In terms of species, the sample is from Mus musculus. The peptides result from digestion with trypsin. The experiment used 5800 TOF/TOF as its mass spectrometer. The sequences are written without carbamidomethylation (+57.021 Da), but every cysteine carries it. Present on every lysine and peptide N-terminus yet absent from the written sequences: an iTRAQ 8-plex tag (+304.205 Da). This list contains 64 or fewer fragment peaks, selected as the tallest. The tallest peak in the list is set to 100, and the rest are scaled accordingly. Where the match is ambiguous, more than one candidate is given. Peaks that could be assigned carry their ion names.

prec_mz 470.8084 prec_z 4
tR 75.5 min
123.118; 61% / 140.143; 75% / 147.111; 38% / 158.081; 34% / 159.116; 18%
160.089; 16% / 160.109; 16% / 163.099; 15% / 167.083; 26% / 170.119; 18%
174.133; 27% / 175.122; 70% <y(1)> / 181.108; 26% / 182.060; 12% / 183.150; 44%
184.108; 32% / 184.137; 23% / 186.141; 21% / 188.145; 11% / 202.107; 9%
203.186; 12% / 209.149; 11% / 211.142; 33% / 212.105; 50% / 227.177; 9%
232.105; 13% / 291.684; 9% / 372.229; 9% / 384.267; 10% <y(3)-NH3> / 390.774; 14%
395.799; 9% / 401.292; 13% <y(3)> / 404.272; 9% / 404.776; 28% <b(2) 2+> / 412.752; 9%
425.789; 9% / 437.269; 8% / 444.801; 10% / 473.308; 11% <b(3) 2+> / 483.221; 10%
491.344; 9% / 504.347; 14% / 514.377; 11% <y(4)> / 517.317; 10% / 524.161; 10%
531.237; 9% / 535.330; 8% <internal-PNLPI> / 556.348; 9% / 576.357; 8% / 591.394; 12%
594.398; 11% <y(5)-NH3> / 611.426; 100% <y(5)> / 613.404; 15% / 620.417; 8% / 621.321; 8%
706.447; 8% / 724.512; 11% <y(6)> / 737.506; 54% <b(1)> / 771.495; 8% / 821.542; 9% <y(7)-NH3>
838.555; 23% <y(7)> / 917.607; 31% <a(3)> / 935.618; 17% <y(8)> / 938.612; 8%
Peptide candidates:
  KAHPNLPILIR (99%)
Modifications: only the fixed ones
Monoisotopic mass: 1879.1981 Da
Bond coverage: 9 of 10
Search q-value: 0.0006
Protein's organism: Mus musculus
Residues the ladder does not order: none